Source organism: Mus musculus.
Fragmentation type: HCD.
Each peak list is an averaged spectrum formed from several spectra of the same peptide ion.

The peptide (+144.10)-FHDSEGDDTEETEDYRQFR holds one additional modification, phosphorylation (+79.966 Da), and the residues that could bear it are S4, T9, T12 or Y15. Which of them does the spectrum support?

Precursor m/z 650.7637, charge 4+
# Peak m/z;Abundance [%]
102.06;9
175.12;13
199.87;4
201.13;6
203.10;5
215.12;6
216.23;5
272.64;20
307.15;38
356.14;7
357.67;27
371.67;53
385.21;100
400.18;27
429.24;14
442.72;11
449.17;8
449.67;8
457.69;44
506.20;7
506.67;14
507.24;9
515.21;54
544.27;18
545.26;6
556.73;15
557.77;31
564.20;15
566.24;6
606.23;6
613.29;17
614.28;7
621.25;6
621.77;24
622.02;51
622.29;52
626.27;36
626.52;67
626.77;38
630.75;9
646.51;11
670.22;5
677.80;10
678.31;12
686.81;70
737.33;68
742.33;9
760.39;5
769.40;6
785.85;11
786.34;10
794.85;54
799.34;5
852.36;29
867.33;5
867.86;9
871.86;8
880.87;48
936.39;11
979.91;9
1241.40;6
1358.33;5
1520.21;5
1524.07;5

There is a fit between y11(2+) at 737.33, y12(2+) at 794.85 and y14(2+) at 880.87 and S4, and none between y11(2+) at 737.33, y12(2+) at 794.85 and y14(2+) at 880.87 and T9. Modification at S4 explains y10(2+) at 686.81, y11(2+) at 737.33 and y12(2+) at 794.85; modification at T12 does not. Localization to S4 is in line with y5(2+) at 385.21, y10(2+) at 686.81 and y11(2+) at 737.33; localization to Y15 is not. The answer is S4, corresponding to (+144.10)-FHDS(+79.97)EGDDTEETEDYRQFR.

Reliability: 99%
Ion assignments: 102.06: Imm-E | 175.12: y1 | 215.12: b2(2+) | 272.64: b3(2+) | 307.15: b4-H3PO4(2+) | 356.14: b4(2+) | 371.67: b5-H3PO4(2+) | 385.21: y5(2+) | 400.18: b6-H3PO4(2+) | 429.24: b2 | 442.72: y6(2+) | 449.17: b6(2+) | 449.67: b6(2+)+i | 457.69: b7-H3PO4(2+) | 506.67: b7(2+) | 507.24: y7(2+) | 515.21: b8-H3PO4(2+) | 544.27: b3 | 545.26: b3+i | 557.77: y8(2+) | 564.20: b8(2+) | 613.29: b4-H3PO4 | 622.29: y9(2+) | 626.27: precursor-H3PO4(4+) | 626.52: precursor-H3PO4(4+)+i | 626.77: precursor-H3PO4(4+)+2i | 646.51: precursor-NH3(4+) | 677.80: y10-H2O(2+) | 678.31: y10-NH3(2+) | 686.81: y10(2+) | 737.33: y11(2+) | 742.33: b5-H3PO4 | 769.40: y5 | 785.85: y12-H2O(2+) | 786.34: y12-NH3(2+) | 794.85: y12(2+) | 852.36: y13(2+) | 867.33: b14-H3PO4(2+) | 871.86: y14-H2O(2+) | 880.87: y14(2+) | 936.39: y15-H2O(2+) | 979.91: y16-H3PO4(2+)